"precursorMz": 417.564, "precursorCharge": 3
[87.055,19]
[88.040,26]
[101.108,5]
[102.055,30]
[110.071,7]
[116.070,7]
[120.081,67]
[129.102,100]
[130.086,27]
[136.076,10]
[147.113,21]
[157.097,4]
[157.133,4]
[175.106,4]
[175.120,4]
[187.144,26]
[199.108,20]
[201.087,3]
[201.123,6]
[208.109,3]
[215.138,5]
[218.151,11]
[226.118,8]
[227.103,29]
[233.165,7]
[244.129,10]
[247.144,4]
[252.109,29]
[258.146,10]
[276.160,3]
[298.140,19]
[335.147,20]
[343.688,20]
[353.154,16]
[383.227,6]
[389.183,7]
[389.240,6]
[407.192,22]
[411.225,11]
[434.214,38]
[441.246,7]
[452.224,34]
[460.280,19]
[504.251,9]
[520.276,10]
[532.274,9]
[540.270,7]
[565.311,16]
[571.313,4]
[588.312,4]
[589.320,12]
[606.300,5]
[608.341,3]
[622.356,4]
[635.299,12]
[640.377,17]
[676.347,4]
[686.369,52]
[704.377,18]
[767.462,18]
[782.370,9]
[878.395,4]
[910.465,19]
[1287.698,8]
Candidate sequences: {"NHTVLPEALEK": 0.99}
Calculated mass: 1249.6667 Da; Explained intensity: 54%; Backbone bonds with an ion: 9 of 10; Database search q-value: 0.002; Taxon: Sordaria macrospora; Precursor neutral mass: 1249.670 Da; Specificity: one end was not made by the enzyme; Order not shown by the fragments: N1-H2
Peak annotations:
87.06,a1
101.11,imm K
102.06,imm E
110.07,imm H
129.10,y1-H2O
130.09,y1-NH3
147.11,y1
252.11,b2
258.15,y2-H2O
276.16,y2
298.14,internal PEA
335.15,b3-H2O
343.69,y6^2+
353.15,b3
389.24,y3
411.23,internal LPEA
434.21,b4-H2O
441.25,y8-NH3^2+
452.22,b4
460.28,y4
540.27,internal PEALE
565.31,b5
571.31,y5-H2O
589.32,y5
686.37,y6

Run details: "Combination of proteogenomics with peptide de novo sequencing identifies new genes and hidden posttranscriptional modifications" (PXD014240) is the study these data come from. Biological source: Sordaria macrospora. Conditions of this sample: strain: R19027 (wild type); genotype: wild type; genome: PRJNA391581; material: mycelium; time: 7 days; medium: BMM liquid medium; method: trypsin digestion, pH 8. The peptides come from proteins digested with trypsin.